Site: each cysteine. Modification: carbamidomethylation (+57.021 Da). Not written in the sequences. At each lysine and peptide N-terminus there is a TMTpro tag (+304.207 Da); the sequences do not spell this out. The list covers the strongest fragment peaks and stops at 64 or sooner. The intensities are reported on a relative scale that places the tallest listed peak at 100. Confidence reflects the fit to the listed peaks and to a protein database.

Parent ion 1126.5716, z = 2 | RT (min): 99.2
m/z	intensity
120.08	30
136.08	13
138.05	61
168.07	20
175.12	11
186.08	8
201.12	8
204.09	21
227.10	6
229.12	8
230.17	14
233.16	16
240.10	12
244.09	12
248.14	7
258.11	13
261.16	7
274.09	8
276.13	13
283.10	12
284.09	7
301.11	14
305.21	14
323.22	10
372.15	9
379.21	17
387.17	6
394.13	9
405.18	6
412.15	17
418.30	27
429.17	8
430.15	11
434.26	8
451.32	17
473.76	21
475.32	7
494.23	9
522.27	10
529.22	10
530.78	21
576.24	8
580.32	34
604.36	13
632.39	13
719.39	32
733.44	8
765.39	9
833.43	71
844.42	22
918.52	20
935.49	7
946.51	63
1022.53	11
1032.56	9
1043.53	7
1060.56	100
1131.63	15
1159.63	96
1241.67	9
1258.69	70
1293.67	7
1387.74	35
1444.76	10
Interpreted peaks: 418.30 is b1, 475.32 is b2, 604.36 is b3, 719.39 is b4, 833.43 is b5, 946.51 is b6, 1060.56 is b7, 1159.63 is b8, 1258.69 is b9, 1387.74 is b10, 1444.76 is b11, 1043.53 is b7-17, 1241.67 is b9-17, 918.52 is a6, 1032.56 is a7, 1131.63 is a8, 201.12 is internal IS, 229.12 is internal VE, 233.16 is internal FI-28, 240.10 is internal EQ-18, 244.09 is internal NE, 248.14 is internal QF-28, 258.11 is internal EQ, 261.16 is internal FI, 276.13 is internal QF, 283.10 is internal EGN-18, 301.11 is internal EGN, 372.15 is internal NEQ, 387.17 is internal EQF-18, 405.18 is internal EQF, 429.17 is internal GNEQ, 430.15 is internal EGNE, 120.08 is F immonium, 305.21 is intact tag
Peptide call: LGEDNINVVEGNEQFISA - 99%
Mods: only the fixed ones; Elemental formula: C91[13C]7H155N23[15N]2O35; Mass error: -0.3 ppm; Matched intensity: 64%; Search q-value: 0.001; From protein: Serine protease 1 (PRSS1, P00760); Protein positions: 73-90; Species: Bos taurus; Measured neutral mass: 2251.129 Da; Order not fixed by the main ion series: N12-A18

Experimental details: The sample comes from Homo sapiens. Protease for the digest: trypsin. MS/MS on Orbitrap Exploris 480, fragmentation by HCD.